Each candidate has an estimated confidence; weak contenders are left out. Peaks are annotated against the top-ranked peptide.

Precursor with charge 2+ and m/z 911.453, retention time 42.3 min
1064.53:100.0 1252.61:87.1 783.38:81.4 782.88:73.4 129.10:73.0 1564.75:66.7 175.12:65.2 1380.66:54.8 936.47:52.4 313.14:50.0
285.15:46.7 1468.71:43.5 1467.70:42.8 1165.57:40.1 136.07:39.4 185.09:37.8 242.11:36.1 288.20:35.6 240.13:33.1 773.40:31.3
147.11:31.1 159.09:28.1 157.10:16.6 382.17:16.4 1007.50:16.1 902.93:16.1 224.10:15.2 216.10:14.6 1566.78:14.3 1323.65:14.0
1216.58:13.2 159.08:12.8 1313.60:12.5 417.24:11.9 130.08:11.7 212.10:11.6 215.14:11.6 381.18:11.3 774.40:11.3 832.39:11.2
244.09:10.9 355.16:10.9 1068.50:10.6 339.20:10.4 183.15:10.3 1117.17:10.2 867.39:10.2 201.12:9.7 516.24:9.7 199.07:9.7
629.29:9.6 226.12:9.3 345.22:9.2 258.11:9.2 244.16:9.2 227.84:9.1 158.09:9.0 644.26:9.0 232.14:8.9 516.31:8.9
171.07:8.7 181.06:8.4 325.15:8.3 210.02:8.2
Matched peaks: 175.12 (y1), 288.20 (y2), 417.24 (y3), 516.31 (y4), 773.40 (y6), 936.47 (y7), 1007.50 (y8), 1064.53 (y9), 1165.57 (y10), 1252.61 (y11), 1323.65 (y12), 1380.66 (y13), 1467.70 (y14), 1564.75 (y15), 782.88 (y15²⁺), 159.08 (b2), 158.09 (y1-NH3), 240.13 (b3-H2O), 902.93 (parent-NH3²⁺), 157.10 (int PS-CO), 185.09 (int PS), 216.10 (int SGA), 224.10 (int PSG-H2O), 242.11 (int PSG), 258.11 (int E(+57.02)A), 136.07 (immonium Y), 783.38 (y15²⁺ M+1), 1468.71 (y14 M+1)
Rank 1: ASVPSGASTGAYE(+57.02)AVELR (likely)
Observed mass: 1820.891 Da

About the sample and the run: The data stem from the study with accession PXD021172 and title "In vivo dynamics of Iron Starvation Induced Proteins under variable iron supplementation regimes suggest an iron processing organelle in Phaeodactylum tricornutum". Taxon: Phaeodactylum tricornutum. Cells grown in Mf medium, then 3 days iron-deficient ± 1 µM Ga(III)-DFCH; sonication with digitonin, acetone precipitation, trypsin digestion, ZipTip desalting; nanoLC C18 50 cm, 2 h gradient, Q Exactive Plus, HCD Top20 DDA. Experimental condition: material: cells. The proteins had been digested by trypsin. Measurements were performed with Q Exactive Plus as the instrument.